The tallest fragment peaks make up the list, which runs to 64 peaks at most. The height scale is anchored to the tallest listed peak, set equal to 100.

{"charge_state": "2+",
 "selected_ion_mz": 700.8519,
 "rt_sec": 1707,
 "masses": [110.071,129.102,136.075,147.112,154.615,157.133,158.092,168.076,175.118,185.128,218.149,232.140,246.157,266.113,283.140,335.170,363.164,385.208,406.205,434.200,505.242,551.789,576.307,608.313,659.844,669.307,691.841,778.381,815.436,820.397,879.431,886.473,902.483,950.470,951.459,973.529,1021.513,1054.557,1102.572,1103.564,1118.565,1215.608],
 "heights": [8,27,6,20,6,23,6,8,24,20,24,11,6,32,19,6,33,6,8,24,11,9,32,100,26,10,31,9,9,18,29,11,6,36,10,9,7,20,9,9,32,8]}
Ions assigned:
- 175.118: y1 +R
- 246.157: y2 +A
- 778.381: y7
- 879.431: y8 +T
- 950.470: y9 +A
- 1021.513: y10 +A
- 1118.565: y11 +P
- 1215.608: y12 +P
- 608.313: y12^2
- 283.140: b3 +QGP
- 815.436: y8-64
- 886.473: y9-64
- 1054.557: y11-64
- 576.307: y12-64^2
- 168.076: b2-18
- 266.113: b3-17
- 363.164: b4-17
- 434.200: b5-17
- 505.242: b6-17
- 158.092: a2
- 691.841: p-18^2
- 157.133: int(AL-28)
- 185.128: int(AL)
Ranked matches: {"QGPPAATNSALM(ox)AR": "99%"}
Formula: C57H97N19O20S
Explained intensity: 70%
Cleavages seen: 8 of 13
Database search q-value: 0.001
Organism: Nasonia vitripennis
Observed mass: 1399.689 Da

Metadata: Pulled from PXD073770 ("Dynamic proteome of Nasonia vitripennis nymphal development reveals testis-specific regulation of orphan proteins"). Sample from Nasonia vitripennis. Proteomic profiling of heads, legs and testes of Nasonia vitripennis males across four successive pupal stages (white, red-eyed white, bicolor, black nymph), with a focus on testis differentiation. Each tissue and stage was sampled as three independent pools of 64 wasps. Protease used: trypsin. For these measurements the instrument was Q Exactive HF.